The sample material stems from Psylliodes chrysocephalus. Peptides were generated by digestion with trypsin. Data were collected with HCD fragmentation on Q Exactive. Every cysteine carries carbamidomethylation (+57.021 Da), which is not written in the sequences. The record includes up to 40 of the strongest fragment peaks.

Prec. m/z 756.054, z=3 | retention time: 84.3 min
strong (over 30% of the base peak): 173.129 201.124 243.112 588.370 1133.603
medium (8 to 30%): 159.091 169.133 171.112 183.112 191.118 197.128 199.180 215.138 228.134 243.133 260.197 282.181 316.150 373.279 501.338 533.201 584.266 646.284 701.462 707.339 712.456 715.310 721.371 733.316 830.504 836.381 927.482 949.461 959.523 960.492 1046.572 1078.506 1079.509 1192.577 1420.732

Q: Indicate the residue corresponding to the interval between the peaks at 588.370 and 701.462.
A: It works out to 113.092, which fits leucine or isoleucine (L/I) (residue mass 113.084).

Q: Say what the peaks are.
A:
173.129: a(2)
183.112: b(2)-H2O
201.124: b(2)
215.138: internal EL-CO
243.133: internal EL
260.197: y(2)
316.150: b(3)
373.279: y(3)
501.338: y(4)
584.266: b(6)-H2O
588.370: y(5)
701.462: y(6)
715.310: b(7)-H2O
733.316: b(7)
830.504: y(7)
1046.572: y(9)
1133.603: y(10)

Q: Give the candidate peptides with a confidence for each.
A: SIDASQMISSISSEELSQLLK
P(correct): 0.99